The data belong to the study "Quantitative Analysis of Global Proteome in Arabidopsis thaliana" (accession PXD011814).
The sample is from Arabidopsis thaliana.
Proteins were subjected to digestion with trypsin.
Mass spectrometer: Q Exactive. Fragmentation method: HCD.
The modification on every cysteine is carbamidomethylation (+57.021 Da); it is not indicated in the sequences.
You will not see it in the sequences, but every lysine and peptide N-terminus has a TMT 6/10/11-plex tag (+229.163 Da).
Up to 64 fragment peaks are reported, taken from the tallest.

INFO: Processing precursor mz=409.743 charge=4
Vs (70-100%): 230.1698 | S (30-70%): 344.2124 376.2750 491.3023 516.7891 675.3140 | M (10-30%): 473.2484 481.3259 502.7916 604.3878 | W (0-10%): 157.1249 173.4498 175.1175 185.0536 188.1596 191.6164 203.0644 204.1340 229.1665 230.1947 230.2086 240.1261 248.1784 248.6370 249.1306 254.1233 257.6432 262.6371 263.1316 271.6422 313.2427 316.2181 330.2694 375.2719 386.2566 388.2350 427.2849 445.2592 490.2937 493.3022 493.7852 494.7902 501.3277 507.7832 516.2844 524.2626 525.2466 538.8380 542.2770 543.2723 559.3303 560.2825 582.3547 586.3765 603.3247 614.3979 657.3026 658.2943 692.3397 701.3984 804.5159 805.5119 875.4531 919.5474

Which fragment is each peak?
{"y1": 376.28, "y2": 491.30, "y3": 604.39, "y4(2+)": 481.33, "y5(2+)": 538.84, "y6(2+)": 582.35, "b1": 344.21, "b3": 560.28, "b4": 675.31, "b5(2+)": 516.79, "y3-18": 586.38, "b3-18": 542.28, "b4-18": 657.30, "b5-18(2+)": 507.78, "a1": 316.22, "a2": 445.26, "SD-18 internal": 185.05, "SD internal": 203.06, "DKLD internal": 701.40, "cleaved tag": 230.17}

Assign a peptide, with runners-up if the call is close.
NESDKLDK
Confidence in the match: 99%
Competing matches: nothing close

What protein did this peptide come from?
Nodulin-related protein 2 (At1g13930, Q9XI93), residues 57 to 64; number of other genes with the same peptide: 1.

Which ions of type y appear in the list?
y1, y2, y3, y4, y5 and y6.

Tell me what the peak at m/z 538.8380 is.
m/z 538.8380: y5(2+), the last 5 residues (DKLDK), charge 2+.

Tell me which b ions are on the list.
b1, b3, b4 and b5.